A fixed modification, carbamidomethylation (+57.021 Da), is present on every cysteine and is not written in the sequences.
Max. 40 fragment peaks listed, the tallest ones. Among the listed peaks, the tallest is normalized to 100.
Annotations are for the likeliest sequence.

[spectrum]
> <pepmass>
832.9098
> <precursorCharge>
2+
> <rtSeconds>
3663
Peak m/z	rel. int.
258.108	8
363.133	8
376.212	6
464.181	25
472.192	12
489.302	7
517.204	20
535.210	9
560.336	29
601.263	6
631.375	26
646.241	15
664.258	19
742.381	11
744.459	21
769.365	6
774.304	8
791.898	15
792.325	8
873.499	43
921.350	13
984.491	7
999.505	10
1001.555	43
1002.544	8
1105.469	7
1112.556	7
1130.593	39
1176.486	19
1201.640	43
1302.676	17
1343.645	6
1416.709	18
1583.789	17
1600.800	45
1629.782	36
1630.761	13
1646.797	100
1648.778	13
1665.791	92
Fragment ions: y9 873.499, y12 1201.640, y10 1001.555, y11 1130.593, y6 560.336, y7 631.375, b4 464.181, y8 744.459, b5-H2O 517.204, b6 664.258, y14 1416.709, y13 1302.676, b6-H2O 646.241, b8 921.350, b5 535.210, b7-H2O 774.304, b7 792.325, b3 363.133, internal EQ 258.108, b10 1105.469, y5 489.302, y4 376.212
Candidates, best first: {"M(+15.99)TNTAEQEIAALASAK": 0.99}
Modifications: oxidation on M1; Molecular formula: C68H117N19O27S; Calculated monoisotopic mass: 1663.8087 Da; Mass error: -2.2 ppm; Bond coverage: 11 of 15; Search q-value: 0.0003; Precursor neutral mass: 1663.805 Da; Residues whose order the peaks leave open: M1-T2, A13-K16

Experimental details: Proteins were proteolysed with trypsin. For these measurements the instrument was timsTOF Pro.